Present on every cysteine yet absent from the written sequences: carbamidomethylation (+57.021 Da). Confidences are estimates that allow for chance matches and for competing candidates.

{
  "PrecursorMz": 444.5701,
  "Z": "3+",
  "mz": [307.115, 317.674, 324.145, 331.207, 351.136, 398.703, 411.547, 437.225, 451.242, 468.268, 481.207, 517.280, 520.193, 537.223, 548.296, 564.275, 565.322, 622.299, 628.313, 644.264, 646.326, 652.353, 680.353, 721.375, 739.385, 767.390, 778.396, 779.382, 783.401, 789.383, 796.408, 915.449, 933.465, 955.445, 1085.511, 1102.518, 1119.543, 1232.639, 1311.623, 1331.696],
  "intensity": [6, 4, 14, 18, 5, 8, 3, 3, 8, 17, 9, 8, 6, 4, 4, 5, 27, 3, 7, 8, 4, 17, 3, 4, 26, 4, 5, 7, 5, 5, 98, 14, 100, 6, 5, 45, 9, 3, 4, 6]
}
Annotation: 317.674 = y6-18^2+ | 324.145 = internal WH | 331.207 = y3 | 398.703 = y8^2+ | 411.547 = y11^3+ | 451.242 = y4-17 | 468.268 = y4 | 548.296 = y5-17 | 565.322 = y5 | 652.353 = y6 | 680.353 = b6 | 721.375 = y7-18 | 739.385 = y7 | 767.390 = b7 | 778.396 = y8-18 | 779.382 = y8-17 | 796.408 = y8 | 915.449 = y9-18 | 933.465 = y9 | 1102.518 = y10-17 | 1119.543 = y10 | 1232.639 = y11 | 1331.696 = parent
Candidate sequences:
1. VIWHGSSPHGVR (prob. 0.99)
Modifications: none; Chemical formula: C60H90N20O15; Theoretical neutral mass: 1330.6895 Da; Precursor mass error: -0.7 ppm; Species: Homo sapiens; Measured neutral mass: 1330.688 Da; Stretches of unproven order: G10-R12

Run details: Biological source: Homo sapiens. The enzyme used for digestion was trypsin. Analysis was carried out on timsTOF Pro. Note that fragments of known charge are reported as if singly charged.